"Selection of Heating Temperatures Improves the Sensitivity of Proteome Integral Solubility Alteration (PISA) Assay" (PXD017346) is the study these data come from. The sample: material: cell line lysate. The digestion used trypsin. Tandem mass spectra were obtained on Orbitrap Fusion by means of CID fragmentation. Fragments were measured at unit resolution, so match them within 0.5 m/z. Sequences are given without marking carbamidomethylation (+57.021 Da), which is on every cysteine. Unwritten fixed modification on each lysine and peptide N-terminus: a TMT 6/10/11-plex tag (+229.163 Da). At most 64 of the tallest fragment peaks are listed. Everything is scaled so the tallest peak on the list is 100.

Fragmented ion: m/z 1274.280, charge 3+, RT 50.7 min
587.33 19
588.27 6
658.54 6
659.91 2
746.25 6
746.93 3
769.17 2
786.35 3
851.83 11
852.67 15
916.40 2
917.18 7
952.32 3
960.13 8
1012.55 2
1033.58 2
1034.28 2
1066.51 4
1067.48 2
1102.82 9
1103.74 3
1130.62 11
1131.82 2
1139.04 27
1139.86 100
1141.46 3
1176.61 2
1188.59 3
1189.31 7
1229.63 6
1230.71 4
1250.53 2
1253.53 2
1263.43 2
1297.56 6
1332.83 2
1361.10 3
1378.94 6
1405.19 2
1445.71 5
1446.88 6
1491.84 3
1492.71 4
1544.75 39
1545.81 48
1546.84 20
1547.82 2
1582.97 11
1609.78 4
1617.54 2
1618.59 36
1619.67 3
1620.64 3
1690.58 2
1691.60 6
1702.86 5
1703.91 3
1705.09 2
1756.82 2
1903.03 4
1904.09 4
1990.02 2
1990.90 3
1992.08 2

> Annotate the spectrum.
* 587.33 = y(3)
* 588.27 = y(3) M+1
* 658.54 = y(4)
* 786.35 = y(5)
* 851.83 = y(13) 2+
* 916.40 = y(14) 2+
* 960.13 = y(15) 2+
* 1033.58 = y(16) 2+
* 1066.51 = b(7)
* 1067.48 = b(7) M+1
* 1102.82 = y(8)
* 1103.74 = y(8) M+1
* 1139.04 = y(18) 2+
* 1188.59 = y(19) 2+
* 1229.63 = b(8)
* 1230.71 = b(8) M+1
* 1445.71 = b(10)
* 1491.84 = y(11)
* 1544.75 = b(11)
* 1702.86 = y(13)
* 1703.91 = y(13) M+1
* 1903.03 = b(14)
* 1904.09 = b(14) M+1
* 1990.02 = b(15)
* 1990.90 = b(15) M+1

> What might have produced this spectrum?
IGEFCMVYSEVPNFSEPNPEYSTQQAPNK
Confidence: 0.99

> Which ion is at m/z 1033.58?
You are looking at y(16) 2+ at m/z 1033.58, which corresponds to the last 16 residues (FSEPNPEYSTQQAPNK), charge 2+.

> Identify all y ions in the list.
y3, y4, y5, y8, y11, y13, y14, y15, y16, y18 and y19.

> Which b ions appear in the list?
b7, b8, b10, b11, b14 and b15.

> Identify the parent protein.
SOSS complex subunit B1 (NABP2, Q9BQ15), residues 95 to 123.